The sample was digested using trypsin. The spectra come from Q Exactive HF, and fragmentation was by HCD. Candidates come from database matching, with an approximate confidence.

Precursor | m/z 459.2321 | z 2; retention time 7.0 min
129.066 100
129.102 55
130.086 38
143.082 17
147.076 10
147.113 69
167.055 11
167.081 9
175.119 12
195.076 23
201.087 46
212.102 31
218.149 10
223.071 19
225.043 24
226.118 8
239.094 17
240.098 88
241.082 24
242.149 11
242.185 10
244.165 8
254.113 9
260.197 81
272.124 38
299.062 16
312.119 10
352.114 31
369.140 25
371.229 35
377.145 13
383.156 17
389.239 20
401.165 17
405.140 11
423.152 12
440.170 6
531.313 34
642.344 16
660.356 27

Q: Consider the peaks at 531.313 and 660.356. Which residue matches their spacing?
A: The observed gap, 129.043, agrees with the residue mass of glutamate (E), 129.043.

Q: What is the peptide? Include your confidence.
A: EQEAAELK
Posterior probability: 99%

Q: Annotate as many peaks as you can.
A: 129.102 y1-H2O, 130.086 y1-NH3, 143.082 AA internal, 147.113 y1, 201.087 EA internal, 240.098 b2-H2O, 241.082 b2-NH3, 242.185 y2-H2O, 254.113 EAA-H2O internal, 260.197 y2, 272.124 EAA internal, 369.140 b3-H2O, 371.229 y3-H2O, 389.239 y3, 401.165 EAAE internal, 531.313 y5, 642.344 y6-H2O, 660.356 y6